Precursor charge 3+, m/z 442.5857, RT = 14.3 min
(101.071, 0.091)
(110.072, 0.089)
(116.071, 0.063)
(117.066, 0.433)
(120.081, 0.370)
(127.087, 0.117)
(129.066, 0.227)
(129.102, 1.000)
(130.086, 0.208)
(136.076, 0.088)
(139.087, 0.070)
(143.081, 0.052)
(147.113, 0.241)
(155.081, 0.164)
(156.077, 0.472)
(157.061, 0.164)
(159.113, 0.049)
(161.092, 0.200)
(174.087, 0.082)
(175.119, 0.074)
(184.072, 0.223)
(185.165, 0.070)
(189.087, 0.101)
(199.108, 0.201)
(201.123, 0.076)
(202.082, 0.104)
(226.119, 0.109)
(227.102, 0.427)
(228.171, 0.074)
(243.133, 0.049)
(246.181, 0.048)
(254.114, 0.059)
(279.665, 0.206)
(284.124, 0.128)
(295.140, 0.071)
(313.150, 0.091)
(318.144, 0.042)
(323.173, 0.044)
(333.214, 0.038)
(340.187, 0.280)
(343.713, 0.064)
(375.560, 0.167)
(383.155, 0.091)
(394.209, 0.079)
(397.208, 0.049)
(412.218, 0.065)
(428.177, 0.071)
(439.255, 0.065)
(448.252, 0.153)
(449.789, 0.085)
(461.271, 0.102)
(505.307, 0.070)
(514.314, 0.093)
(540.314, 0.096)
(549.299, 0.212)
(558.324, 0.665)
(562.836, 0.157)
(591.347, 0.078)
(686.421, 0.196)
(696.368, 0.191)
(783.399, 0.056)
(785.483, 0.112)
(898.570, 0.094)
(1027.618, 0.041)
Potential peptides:
- [+57.0215]-SGPELVKPGASVK, very likely, 85%
Mods: carbamidomethylation on the N-terminus
Elemental formula: C58H100N16O19
Theoretical neutral mass: 1324.7351 Da
Precursor mass error: +0.2 ppm
Share of listed intensity explained: 57%
Backbone bonds with an ion: 11 of 12
Observed mass: 1324.735 Da
Order not shown by the fragments: G9-A10
Annotation: 117.066: a_1 | 129.102: y_1-H2O | 130.086: y_1-NH3 | 147.113: y_1 | 174.087: a_2 | 184.072: b_2-H2O | 202.082: b_2 | 226.119: internal PGA | 228.171: y_2-H2O | 246.181: y_2 | 279.665: y_6^2 | 284.124: internal GPE | 313.150: internal PGAS | 333.214: y_3 | 340.187: internal PEL | 343.713: y_7^2 | 375.560: y_11^3 | 397.208: internal GPEL | 412.218: internal PGASV | 428.177: b_4 | 439.255: internal PELV | 449.789: y_9^2 | 461.271: y_5 | 505.307: y_10-H2O^2 | 514.314: y_10^2 | 540.314: y_6-H2O | 558.324: y_6 | 562.836: y_11^2 | 591.347: y_12^2 | 686.421: y_7 | 785.483: y_8 | 898.570: y_9 | 1027.618: y_10

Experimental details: Peptides were generated by digestion with trypsin. Fragmentation by HCD; spectra measured on Q Exactive HF.